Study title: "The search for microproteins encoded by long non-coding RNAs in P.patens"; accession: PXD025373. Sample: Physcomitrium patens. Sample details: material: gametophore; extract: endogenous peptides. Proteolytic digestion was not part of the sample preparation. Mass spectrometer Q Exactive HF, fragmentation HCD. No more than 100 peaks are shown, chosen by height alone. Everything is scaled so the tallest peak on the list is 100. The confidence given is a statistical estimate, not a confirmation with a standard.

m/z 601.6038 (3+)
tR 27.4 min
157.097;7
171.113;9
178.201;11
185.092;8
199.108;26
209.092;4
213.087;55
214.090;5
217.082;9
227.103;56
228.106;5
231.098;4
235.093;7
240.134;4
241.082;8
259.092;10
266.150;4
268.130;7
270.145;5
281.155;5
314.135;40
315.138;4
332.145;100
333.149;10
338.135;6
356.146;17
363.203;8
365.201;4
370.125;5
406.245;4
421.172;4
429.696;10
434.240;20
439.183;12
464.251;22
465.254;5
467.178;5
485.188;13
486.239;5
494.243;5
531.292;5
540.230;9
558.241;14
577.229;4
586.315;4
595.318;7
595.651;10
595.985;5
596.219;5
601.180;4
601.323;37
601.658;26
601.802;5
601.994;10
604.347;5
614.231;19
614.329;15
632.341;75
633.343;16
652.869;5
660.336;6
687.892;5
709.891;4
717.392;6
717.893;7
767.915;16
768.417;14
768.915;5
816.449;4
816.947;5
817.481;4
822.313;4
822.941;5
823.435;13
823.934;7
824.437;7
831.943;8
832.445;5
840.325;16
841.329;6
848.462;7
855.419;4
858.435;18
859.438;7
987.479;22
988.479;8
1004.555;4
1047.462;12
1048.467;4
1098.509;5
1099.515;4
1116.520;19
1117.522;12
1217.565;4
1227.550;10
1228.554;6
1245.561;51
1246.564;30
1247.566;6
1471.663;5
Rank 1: TPPPAPAPEEEEPEPDT (0.99)
Modified residues: none
Error: +0.1 ppm
Intensity explained: 69%
Protein match: Tr-type G domain-containing protein (LOC112278346, A0A2K1IAA5)
Residues: 120-136
Organism: Physcomitrium patens
Order taken from the database: T1-P2, P3-A5, P6-A7, P8-E9, P13-E14, D16-T17
Annotation:
y3	332.145
b7	632.341
int PE	227.103
int PD	213.087
b12	1245.561
y3-H2O	314.135
b12 isotope	1246.564
b2	199.108
b10	987.479
b5	464.251
int PPAPA	434.240
int PEEEE	614.231
b11	1116.520
b9	858.435
int PEE	356.146
b7 isotope	633.343
b7-H2O	614.329
y5	558.241
int PEEE	485.188
b11 isotope	1117.522
int PEPD	439.183
y3 isotope	333.149
b12-H2O	1227.550
int EE	259.092
y2-H2O	217.082
a2	171.113
y5-H2O	540.230
int PD-CO	185.092
int PPPA	363.203
int EE-H2O	241.082
b10 isotope	988.479
b9 isotope	859.438
y2	235.093
b12 2nd isotope	1247.566
int PEE-H2O	338.135
b12-H2O isotope	1228.554
b11-H2O	1098.509
int PPPAPA	531.292
b5 isotope	465.254
int PE isotope	228.106
int PD isotope	214.090
b14	1471.663
a7	604.347
int EE-CO	231.098
int PPA	266.150
b11-H2O isotope	1099.515
int PE-H2O	209.092
int APA	240.134
a12	1217.565
y3-H2O isotope	315.138